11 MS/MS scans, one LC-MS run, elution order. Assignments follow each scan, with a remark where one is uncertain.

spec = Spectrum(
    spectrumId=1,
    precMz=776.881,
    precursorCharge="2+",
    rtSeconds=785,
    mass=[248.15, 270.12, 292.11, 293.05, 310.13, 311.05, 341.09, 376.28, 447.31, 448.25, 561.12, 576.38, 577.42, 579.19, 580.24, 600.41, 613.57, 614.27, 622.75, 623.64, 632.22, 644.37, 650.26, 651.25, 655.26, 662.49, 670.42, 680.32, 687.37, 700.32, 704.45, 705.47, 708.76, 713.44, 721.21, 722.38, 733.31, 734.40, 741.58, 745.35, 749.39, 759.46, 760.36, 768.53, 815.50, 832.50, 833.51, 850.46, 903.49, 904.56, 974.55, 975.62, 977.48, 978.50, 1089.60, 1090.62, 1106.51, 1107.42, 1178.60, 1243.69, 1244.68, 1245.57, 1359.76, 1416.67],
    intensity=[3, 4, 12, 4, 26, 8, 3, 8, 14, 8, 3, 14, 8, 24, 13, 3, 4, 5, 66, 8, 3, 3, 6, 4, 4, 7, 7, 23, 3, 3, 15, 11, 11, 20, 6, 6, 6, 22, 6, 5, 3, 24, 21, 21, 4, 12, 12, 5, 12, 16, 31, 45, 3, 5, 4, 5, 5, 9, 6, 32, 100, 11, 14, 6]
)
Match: HGDPGDAAQQEAK[+229.1629]
Est. probability: 99%
Ions assigned:
ion	m/z
y10^2+	622.75
y10	1243.69
y7	974.55
b3	310.13
b6	579.19
y11^2+	680.32
y4	704.45
y2	447.31
y3	576.38
y6	903.49
y5	832.50
b3-18	292.11
y1	376.28
b8	721.21
b7	650.26
b11	1106.51
y5-17	815.50
y8	1089.60
y4-17	687.37
b10	977.48
b7-18	632.22

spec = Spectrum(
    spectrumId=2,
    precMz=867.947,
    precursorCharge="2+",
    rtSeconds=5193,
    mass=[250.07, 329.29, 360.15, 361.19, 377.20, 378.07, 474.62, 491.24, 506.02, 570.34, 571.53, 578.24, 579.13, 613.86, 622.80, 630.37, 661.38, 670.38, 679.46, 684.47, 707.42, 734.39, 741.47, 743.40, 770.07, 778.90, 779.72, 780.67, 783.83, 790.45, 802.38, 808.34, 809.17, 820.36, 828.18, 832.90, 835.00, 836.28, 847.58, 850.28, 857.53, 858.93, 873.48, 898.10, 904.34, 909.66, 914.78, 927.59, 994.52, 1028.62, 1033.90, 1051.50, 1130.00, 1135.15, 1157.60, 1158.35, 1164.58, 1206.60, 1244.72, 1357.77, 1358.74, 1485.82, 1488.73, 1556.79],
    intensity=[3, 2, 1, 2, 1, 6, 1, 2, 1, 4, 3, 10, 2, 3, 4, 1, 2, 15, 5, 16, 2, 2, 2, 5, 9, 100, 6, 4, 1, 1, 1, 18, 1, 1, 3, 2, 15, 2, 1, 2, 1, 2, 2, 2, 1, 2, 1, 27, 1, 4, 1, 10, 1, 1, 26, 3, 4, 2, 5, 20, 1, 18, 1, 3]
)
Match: [+229.1629]-VNQIGSVTESLQAC[+57.0215]
Est. probability: 90%
Could also be: [+229.1629]-VNQIGSVTESIQAC[+57.0215] 10%
The sequence fits with Ile and with Leu.
Ions assigned (first sequence):
ion	m/z
b7	927.59
b9	1157.60
b11	1357.77
b12	1485.82
y7	808.34
b4	684.47
y10	1051.50
y5	578.24
y3	378.07
b10	1244.72
b8	1028.62
y11	1164.58
b13	1556.79
y2	250.07
y6	707.42
y4	491.24
b7-18	909.66
y5 isotope	579.13
b11 isotope	1358.74
y7 isotope	809.17

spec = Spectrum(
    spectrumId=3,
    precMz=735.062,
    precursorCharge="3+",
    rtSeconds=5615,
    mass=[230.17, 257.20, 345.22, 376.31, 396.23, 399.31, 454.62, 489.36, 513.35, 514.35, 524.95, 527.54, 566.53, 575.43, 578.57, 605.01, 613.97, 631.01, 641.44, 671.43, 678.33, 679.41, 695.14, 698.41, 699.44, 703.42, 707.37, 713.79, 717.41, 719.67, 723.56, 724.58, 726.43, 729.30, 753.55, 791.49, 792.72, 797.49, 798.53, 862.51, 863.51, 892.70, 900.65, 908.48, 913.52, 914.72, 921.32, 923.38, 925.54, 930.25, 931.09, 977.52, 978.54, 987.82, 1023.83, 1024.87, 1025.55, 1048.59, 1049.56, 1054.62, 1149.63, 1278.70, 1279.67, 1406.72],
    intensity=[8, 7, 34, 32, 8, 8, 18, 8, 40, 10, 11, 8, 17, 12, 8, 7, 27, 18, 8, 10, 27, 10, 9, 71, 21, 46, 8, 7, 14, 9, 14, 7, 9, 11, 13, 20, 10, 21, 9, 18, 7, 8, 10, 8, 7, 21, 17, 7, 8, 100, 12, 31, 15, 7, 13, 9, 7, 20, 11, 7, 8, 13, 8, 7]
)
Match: [+229.1629]-N[+0.9840]YGILADATEQVGQHK[+229.1629]
Est. probability: 98%
Ions assigned:
ion	m/z
y15^2+	930.25
y4	698.41
b11^2+	703.42
y2	513.35
b1	345.22
y1	376.31
b7	977.52
b4	678.33
y9^2+	613.97
y4 isotope	699.44
y5	797.49
b15^2+	914.72
b5	791.49
b8	1048.59
b10-18^2+	631.01
b6	862.51
b7 isotope	978.54
b12^2+	753.55
b10	1278.70
b9^2+	575.43
b8^2+	524.95
precursor-18^3+	729.30
b8 isotope	1049.56
y10^2+	671.43
y2 isotope	514.35
b4 isotope	679.41
y5 isotope	798.53
b5^2+	396.23
b7^2+	489.36
y11^2+	707.37
b10 isotope	1279.67
y5^2+	399.31
y3	641.44
y6-17	908.48
b9	1149.63
y6	925.54
y8^2+	578.57
y2^2+	257.20
y9-18^2+	605.01
y7	1054.62
b11	1406.72
b6 isotope	863.51

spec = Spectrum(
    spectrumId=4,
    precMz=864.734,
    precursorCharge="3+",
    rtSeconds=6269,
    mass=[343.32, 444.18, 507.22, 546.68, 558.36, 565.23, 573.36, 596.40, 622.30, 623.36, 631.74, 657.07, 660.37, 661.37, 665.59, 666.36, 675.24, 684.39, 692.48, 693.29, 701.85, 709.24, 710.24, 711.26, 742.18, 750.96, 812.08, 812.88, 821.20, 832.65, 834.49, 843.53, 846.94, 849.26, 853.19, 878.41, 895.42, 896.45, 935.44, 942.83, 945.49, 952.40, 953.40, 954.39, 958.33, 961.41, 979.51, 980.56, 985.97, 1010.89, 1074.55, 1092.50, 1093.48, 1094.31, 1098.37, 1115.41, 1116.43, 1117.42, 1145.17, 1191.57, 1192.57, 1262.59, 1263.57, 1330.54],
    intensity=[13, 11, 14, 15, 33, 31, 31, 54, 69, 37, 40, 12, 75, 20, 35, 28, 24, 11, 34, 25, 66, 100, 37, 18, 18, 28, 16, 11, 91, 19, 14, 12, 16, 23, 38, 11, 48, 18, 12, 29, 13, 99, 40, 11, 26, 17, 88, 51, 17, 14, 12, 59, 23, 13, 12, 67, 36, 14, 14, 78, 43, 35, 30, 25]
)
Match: [+229.1629]-LTESPC[+47.9847]ALVASQYGWSGNM[+15.9949]ER
Est. probability: 85%
Ions assigned:
ion	m/z
y6	709.24
y8	952.40
b13^2+	821.20
b7	979.51
b9	1191.57
b4	660.37
y5	622.30
y9	1115.41
b8	1092.50
b7 isotope	980.56
y7	895.42
b9 isotope	1192.57
b10^2+	631.74
y8 isotope	953.40
y6 isotope	710.24
y5 isotope	623.36
y9 isotope	1116.43
b10	1262.59
y11^2+	665.59
y9^2+	558.36
b3	573.36
y4	565.23
b10 isotope	1263.57
y13^2+	750.96
y11	1330.54
b11^2+	675.24
b14^2+	849.26
b8 isotope	1093.48
b4 isotope	661.37
y7 isotope	896.45
b7-18	961.41
b16^2+	985.97
b13-18^2+	812.08
b19^2+	1145.17
y18^2+	1010.89
b1	343.32
b8-18	1074.55
y8-17	935.44
b2	444.18
y7-17	878.41

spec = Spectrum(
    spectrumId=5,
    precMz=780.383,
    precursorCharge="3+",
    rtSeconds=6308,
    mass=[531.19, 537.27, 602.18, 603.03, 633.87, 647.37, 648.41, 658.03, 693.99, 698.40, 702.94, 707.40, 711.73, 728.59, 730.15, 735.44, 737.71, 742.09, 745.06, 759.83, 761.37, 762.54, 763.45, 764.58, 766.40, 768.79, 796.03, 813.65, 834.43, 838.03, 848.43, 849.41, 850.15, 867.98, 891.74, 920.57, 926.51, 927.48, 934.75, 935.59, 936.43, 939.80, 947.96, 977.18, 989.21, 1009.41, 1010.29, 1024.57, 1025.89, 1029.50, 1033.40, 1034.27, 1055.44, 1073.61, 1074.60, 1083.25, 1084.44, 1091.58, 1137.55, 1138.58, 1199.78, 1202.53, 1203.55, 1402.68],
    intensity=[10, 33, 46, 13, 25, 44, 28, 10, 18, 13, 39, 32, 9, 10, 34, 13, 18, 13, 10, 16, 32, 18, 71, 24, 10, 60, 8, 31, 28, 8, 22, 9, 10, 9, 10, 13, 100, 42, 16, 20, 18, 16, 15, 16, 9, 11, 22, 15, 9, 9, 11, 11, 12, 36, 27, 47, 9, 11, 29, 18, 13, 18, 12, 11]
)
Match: [+229.1629]-VGDYVYFEN[+0.9840]SSSNPYLVR
Est. probability: 70%
Could also be: [+229.1629]-VGDYVYFENSSSN[+0.9840]PYLVR 20%
These differ only in where the modification sits.
Ions assigned (first sequence):
ion	m/z
b6	926.51
b5	763.45
b17^2+	1083.25
y5	647.37
b6 isotope	927.48
b10^2+	702.94
b7	1073.61
b7^2+	537.27
y6	761.37
y12^2+	707.40
y10	1137.55
b7 isotope	1074.60
y11^2+	633.87
b5 isotope	764.58
y7	848.43
y8	935.59
y6 isotope	762.54
b8	1202.53
b10-18^2+	693.99
y10 isotope	1138.58
b15^2+	977.18
b16-18^2+	1024.57
a5	735.44
b8 isotope	1203.55
b16^2+	1033.40
y7 isotope	849.41

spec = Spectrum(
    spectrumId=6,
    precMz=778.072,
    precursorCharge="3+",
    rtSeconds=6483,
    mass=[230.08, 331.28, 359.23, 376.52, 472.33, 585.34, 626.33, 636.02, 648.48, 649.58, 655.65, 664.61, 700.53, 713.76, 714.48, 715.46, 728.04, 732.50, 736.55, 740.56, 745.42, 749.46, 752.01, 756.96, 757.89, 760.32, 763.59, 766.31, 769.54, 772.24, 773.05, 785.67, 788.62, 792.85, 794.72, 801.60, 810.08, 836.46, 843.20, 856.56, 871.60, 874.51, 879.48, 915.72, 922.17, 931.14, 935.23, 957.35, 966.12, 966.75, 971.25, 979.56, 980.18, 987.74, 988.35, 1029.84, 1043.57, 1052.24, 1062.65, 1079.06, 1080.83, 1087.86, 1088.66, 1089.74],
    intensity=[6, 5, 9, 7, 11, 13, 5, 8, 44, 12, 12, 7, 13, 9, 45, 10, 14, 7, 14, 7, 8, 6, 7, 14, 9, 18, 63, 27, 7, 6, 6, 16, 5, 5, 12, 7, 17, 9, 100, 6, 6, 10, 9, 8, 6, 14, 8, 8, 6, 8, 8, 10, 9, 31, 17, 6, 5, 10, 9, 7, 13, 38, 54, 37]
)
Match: [+229.1629]-ELLESNFTLVGDDGTNK[+229.1629] plus a sodium ion in place of a proton (+21.982 Da), site not determined
Est. probability: 90%
Ions assigned:
ion	m/z
b13^2+	843.20
y5	763.59
b4	714.48
y4	648.48
y16^2+	987.74
y12^2+	766.31
y13^2+	810.08
b12^2+	785.67
y15^2+	931.14
b3 or y9^2+	585.34
y11-18^2+	700.53
y4 isotope	649.58
b2	472.33
y14^2+	874.51
b4 isotope	715.46
b1	359.23
b7	1062.65
y10^2+	636.02
y5-18	745.42
y7	957.35
b5	801.60
b14^2+	871.60
a1	331.28

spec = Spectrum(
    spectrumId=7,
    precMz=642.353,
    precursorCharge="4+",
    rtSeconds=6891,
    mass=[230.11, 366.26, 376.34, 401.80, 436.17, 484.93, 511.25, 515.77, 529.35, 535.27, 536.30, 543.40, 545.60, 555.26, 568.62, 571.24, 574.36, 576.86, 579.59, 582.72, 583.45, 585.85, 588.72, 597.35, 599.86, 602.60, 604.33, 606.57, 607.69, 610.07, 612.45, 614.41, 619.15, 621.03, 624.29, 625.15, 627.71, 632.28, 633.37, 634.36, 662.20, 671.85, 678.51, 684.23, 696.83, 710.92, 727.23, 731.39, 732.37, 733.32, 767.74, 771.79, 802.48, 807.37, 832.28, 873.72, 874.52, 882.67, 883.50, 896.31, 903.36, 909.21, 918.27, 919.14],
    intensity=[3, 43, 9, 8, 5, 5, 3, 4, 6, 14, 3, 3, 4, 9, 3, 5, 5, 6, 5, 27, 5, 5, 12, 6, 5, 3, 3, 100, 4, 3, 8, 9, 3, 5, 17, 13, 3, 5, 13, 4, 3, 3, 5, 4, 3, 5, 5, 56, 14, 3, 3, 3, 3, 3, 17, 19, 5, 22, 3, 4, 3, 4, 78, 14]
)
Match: [+229.1629]-TFVPAMTAIHGPPITAPVVC[+57.0215]TR via the M+1 peak
Est. probability: 99%
Ions assigned:
ion	m/z
b16^2+	918.27
y6	731.39
y6^2+	366.26
b15^2+	882.67
b15-18^2+	873.72
b14^2+	832.28
y6 isotope	732.37
y4	535.27
y7^2+	401.80
b11^2+	678.51
y3	436.17
y8	903.36
y7	802.48
y4 isotope	536.30

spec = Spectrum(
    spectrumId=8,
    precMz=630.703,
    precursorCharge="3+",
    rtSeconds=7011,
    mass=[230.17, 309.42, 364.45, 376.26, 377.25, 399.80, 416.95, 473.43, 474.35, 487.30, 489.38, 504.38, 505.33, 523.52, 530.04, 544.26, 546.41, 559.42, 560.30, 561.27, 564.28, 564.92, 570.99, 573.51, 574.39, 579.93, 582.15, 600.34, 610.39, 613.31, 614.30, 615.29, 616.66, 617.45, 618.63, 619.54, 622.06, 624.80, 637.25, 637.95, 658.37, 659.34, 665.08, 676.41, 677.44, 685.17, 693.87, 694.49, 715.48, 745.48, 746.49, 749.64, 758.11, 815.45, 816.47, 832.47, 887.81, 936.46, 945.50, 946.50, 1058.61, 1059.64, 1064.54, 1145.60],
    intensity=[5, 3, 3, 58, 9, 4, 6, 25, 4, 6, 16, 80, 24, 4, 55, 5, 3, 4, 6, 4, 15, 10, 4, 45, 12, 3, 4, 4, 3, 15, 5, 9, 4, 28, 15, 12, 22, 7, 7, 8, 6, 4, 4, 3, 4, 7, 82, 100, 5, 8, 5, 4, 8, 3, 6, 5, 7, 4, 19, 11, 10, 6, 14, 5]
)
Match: [+229.1629]-IDSLSAQ[+0.9840]LSQLQK[+229.1629]
Est. probability: 50%
Ions assigned:
ion	m/z
b11^2+	693.87
y2	504.38
y1	376.26
b8^2+	530.04
y8^2+ or b9^2+	573.51
y3	617.45
y6^2+ or b7^2+	473.43
y2 isotope	505.33
b7 or y6	945.50
b9-18^2+ or y8-18^2+	564.28
b8	1058.61
y1 isotope	377.25
b12^2+	758.11
y4 or b5	745.48
b6	816.47
y2-17	487.30
b4	658.37
b8 isotope	1059.64
y5	832.47
b6-18^2+	399.80
y5-17	815.45

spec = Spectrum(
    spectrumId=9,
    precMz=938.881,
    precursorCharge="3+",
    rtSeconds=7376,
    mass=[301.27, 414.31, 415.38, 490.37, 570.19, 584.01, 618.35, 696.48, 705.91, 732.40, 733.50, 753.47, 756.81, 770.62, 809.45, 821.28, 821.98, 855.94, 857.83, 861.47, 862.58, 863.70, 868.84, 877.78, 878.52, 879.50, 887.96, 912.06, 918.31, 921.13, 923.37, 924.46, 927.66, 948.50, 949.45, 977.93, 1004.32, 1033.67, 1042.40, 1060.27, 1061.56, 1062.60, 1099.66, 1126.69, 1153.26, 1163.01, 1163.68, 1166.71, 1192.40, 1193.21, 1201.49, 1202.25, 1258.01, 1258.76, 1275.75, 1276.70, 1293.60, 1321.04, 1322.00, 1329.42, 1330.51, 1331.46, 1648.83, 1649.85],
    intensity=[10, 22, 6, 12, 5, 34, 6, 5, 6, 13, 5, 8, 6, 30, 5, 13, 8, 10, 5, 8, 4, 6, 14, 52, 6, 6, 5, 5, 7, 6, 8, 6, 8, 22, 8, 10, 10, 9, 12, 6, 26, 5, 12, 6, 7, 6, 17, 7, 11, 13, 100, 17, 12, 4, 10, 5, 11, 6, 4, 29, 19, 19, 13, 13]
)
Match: [+229.1629]-ALPGQLK[+229.1629]PFETLLSQ[+0.9840]NQGGK[+229.1629]
Est. probability: 70%
Could also be: [+229.1629]-ALPGQLK[+229.1629]PFETLLSQN[+0.9840]QGGK[+229.1629] 25%
These differ only in where the modification sits.
Ions assigned (first sequence):
ion	m/z
y18^2+	1201.49
b12^2+	877.78
b7^2+	584.01
b10^2+	770.62
y8	1061.56
y7	948.50
b2	414.31
b12-18^2+ or b12-17^2+	868.84
y13	1648.83
y13 isotope	1649.85
y5	732.40
b11^2+	821.28
y3	490.37
b15^2+	1042.40
y19^2+	1258.01
b1	301.27
y10	1275.75
b14^2+	977.93
y7 isotope	949.45
y6	861.47
b7	1166.71
b9^2+	705.91
y4	618.35
y15^2+	1060.27
b5	696.48
y8 isotope	1062.60
b6	809.45
y5 isotope	733.50
y10 isotope	1276.70
y6 isotope	862.58

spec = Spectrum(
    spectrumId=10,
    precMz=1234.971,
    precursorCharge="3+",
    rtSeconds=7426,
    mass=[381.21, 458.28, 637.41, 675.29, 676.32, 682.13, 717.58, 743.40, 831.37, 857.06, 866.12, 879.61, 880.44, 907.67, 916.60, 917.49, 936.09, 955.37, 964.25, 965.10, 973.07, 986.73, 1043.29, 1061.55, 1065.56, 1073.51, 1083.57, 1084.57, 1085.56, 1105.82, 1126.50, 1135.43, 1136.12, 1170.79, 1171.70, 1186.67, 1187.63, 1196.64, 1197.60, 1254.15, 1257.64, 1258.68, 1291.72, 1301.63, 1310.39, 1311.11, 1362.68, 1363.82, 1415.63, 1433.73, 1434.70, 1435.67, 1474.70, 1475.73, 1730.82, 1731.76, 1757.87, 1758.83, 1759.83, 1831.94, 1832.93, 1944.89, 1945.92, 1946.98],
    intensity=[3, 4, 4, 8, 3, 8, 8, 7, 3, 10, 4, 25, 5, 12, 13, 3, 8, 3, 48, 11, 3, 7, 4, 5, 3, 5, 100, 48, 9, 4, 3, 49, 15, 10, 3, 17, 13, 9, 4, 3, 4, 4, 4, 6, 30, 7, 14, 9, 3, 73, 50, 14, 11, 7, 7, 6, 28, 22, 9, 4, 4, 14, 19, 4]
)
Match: [+229.1629]-SLGGSSLTETEAAPSLTLPSVDYIPQDSPTPSVR via the M+1 peak
Est. probability: 90%
Ions assigned:
ion	m/z
y10	1083.57
b13	1433.73
b13 isotope	1434.70
y21^2+	1135.43
y10 isotope	1084.57
b18-18^2+	964.25
b24^2+	1310.39
y16	1757.87
y16^2+	879.61
y16 isotope	1758.83
b18 isotope	1945.92
b18	1944.89
b12	1362.68
b17^2+	916.60
b17-18^2+	907.67
y13	1474.70
y22^2+	1170.79
b12 isotope	1363.82
y11	1196.64
b13^2+	717.58
y17^2+	936.09
y13 isotope	1475.73
y18^2+	986.73
y7	743.40
b16	1730.82
b16 isotope	1731.76
b9	1061.55
y11 isotope	1197.60
b11	1291.72
b17	1831.94
b17 isotope	1832.93
y4	458.28
b21-18^2+	1105.82
y19^2+	1043.29
b18^2+	973.07
b13-18	1415.63

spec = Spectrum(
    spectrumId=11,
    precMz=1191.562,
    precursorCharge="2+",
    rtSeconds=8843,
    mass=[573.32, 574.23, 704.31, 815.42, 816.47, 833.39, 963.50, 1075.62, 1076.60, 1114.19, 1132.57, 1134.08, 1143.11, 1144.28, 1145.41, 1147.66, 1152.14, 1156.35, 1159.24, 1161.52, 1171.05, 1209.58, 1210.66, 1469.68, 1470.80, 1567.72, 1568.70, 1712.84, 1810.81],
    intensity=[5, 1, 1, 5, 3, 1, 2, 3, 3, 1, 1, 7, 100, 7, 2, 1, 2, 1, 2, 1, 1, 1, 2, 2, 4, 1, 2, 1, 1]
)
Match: [+229.1629]-DLDLEPLS[+79.9663]DLEEGLEETR
Est. probability: 85%
Ions assigned:
ion	m/z
b3	573.32
y12	1470.80
y9	1075.62
y13-98	1469.68
b3 isotope	574.23
y7	833.39
b9-98	1209.58

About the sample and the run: Sampled organism(s): Homo sapiens. Experimental condition: fraction: 2. Enzyme used for proteolysis: trypsin. Instrument: Orbitrap Fusion Lumos, CID. Fragment m/z values are accurate only to about 0.5.